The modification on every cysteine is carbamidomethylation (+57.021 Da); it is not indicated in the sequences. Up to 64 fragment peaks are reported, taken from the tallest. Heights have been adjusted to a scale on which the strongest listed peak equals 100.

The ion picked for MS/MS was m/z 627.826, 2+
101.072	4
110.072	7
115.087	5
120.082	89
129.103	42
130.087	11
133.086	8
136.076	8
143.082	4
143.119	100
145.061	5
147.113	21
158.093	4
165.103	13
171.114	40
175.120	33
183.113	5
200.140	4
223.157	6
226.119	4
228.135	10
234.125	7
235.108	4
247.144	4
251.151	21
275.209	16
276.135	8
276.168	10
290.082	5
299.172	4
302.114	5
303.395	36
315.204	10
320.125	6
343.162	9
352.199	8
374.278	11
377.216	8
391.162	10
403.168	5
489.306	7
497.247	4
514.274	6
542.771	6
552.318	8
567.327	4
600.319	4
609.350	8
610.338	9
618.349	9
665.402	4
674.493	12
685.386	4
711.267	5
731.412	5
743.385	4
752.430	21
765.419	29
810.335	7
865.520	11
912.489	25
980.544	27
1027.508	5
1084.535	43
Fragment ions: 147.113: y1 | 275.209: y2 | 374.278: y3 | 489.306: y4 | 618.349: y5 | 765.419: y6 | 912.489: y7 | 1027.508: y8 | 1084.535: y9 | 542.771: y9++ | 171.114: b2 | 228.135: b3 | 343.162: b4 | 129.103: y1-H2O | 130.087: y1-NH3 | 143.119: a2 | 200.140: a3 | 320.125: GDF internal | 120.082: immonium F
Peptide call: GLGDFFEDVKK
Conf.: 99%
Modified residues: none
Elemental formula: C58H87N13O18
Monoisotopic mass: 1253.6292 Da
Intensity explained: 55%
Bonds covered: 9 of 10
Measured neutral mass: 1253.637 Da
Cleavage: one end was not made by the enzyme
Order taken from the database: G1-L2

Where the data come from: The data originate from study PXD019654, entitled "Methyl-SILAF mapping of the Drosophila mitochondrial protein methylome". The sample originates from Drosophila melanogaster. Digestion protease: trypsin. Acquired with HCD fragmentation.